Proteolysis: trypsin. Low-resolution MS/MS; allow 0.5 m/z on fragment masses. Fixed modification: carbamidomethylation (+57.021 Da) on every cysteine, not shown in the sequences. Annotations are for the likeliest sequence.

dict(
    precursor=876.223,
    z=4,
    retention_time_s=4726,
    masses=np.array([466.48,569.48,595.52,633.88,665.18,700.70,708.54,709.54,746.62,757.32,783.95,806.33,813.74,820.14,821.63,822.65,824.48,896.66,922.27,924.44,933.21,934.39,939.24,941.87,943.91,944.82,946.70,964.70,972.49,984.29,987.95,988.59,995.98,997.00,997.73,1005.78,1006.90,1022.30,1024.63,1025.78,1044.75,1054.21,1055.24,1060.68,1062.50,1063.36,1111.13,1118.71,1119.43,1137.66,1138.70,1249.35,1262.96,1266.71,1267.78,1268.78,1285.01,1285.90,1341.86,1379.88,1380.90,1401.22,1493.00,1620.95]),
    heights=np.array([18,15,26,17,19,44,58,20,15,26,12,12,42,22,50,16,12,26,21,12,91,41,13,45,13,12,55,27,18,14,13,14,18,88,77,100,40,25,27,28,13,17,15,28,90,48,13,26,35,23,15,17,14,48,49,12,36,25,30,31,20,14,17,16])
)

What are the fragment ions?
y3+ +YKR (466.48), y4+ +E (595.52), y5+ +L (708.54), y6+ +L (821.63), y8+ +AL (1005.78), y10+ +EQ (1262.96), y11++ +H (700.70), y12++ +L (757.32), y13++ +L (813.74), y15++ +QQ (941.87), y17++ +LQ (1062.50), y18++ +I (1118.71), b7+ (896.66), b8+ +Q (1024.63), b9+ +L (1137.66), b9++ (569.48), b10+ +E (1266.71), b10++ (633.88), b11+ +I (1379.88), b12+ +L (1493.00), b13+ +Q (1620.95), b15++ +QQ (939.24), b16++ +L (995.98), b20++ (1249.35), b21++ +A (1285.01), y5+ 13C (709.54), y6+ 13C (822.65), y8+ 13C (1006.90), b9+ 13C (1138.70), b11+ 13C (1380.90)

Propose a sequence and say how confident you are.
(-17.03)-QLEEEQRQLEILQQQLLHEQALLLEYKR, probability 0.99

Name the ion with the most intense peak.
Assignment for m/z 1005.78: y8+, i.e. the last 8 residues (ALLLEYKR), charge 1+.